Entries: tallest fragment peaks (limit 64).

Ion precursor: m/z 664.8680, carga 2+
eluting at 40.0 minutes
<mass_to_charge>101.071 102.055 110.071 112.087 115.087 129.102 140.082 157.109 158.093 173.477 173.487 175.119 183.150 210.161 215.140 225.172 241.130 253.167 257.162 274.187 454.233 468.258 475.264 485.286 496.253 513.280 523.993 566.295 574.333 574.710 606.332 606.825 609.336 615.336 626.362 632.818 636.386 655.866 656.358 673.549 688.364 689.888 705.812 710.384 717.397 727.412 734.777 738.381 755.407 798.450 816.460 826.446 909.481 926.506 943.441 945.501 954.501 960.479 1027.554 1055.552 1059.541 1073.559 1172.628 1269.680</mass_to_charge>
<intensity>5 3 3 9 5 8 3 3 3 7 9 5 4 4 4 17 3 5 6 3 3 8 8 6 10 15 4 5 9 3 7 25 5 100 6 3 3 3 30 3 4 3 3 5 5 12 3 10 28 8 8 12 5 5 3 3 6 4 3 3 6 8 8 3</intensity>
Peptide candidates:
* RLNELEAQTRV | confident, 99%
Modifications: none
Error: +0.5 ppm
Explained intensity: 45%
Cleavages seen: 10 of 10
Order not fixed by the main ion series: none
Ion assignments:
101.07: immonium Q
102.06: immonium E
112.09: immonium R-NH3
253.17: b2-NH3
257.16: y2-NH3
274.19: y2
485.29: y4-H2O
496.25: b4-NH3
513.28: b4
574.33: y5
606.33: b10(2+)
609.34: b5-NH3
626.36: b5
655.87: prec-H2O(2+)
656.36: prec-NH3(2+)
727.41: a6
738.38: b6-NH3
755.41: b6
798.45: y7-H2O
816.46: y7
826.45: b7
926.51: a8
945.50: y8
954.50: b8
1027.55: a9
1055.55: b9
1059.54: y9
1172.63: y10

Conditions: The sample derives from Homo sapiens. The sample: run type: fraction series; strain: SK-N-MC expressing HLA-A*02:01; material: cells; health: Ewing sarcoma; treatment: interferon gamma; dose: 100 IU/mL; time: 24 h; extract: HLA class I peptides (bb7.2 immunoprecipitation); fraction: 6. Enzyme field: none; sample not digested. The instrument in this experiment was Orbitrap Fusion; ions were fragmented by HCD.